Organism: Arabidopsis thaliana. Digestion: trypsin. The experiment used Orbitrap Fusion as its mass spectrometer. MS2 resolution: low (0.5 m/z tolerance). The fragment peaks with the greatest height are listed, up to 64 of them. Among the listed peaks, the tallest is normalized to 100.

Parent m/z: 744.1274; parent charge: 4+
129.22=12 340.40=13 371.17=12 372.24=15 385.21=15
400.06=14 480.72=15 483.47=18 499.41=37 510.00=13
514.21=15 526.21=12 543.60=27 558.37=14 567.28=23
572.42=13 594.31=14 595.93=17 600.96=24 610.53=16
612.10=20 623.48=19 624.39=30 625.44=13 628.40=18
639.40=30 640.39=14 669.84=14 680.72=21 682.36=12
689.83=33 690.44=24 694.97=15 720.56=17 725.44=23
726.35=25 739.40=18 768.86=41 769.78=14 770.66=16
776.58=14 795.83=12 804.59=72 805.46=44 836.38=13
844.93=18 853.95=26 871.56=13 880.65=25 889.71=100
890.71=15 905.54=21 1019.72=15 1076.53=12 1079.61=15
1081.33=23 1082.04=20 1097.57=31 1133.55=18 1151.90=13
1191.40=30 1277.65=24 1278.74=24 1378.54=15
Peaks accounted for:
720.56,y7
905.54,y10 +GGA
1019.72,y12 +GG
1076.53,y13 +G
1133.55,y14 +G
567.28,y14(2+)
595.93,y15(2+) +G
1277.65,y16 +S
639.40,y16(2+)
1378.54,y17 +T
689.83,y17(2+)
768.86,y19(2+) +SA
804.59,y20(2+) +A
853.95,y21(2+) +V
889.71,y22(2+) +A
371.17,b3 +EKL
628.40,b6 +ASV
1097.57,b13
880.65,y22-H2O(2+)
1079.61,b13-H2O
725.44,b7 or y18(2+)
844.93,y32(3+) or y21-H2O(2+)
1278.74,y16 isotope
Potential peptides:
1. EKLASVPSGGGGGVAVASATSGGGGGGGASAAESKK: 99%
Calculated mass: 2972.4799 Da
Mass error: +0.2 ppm
Bond coverage: 15 of 35
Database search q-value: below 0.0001
Protein's organism: Arabidopsis thaliana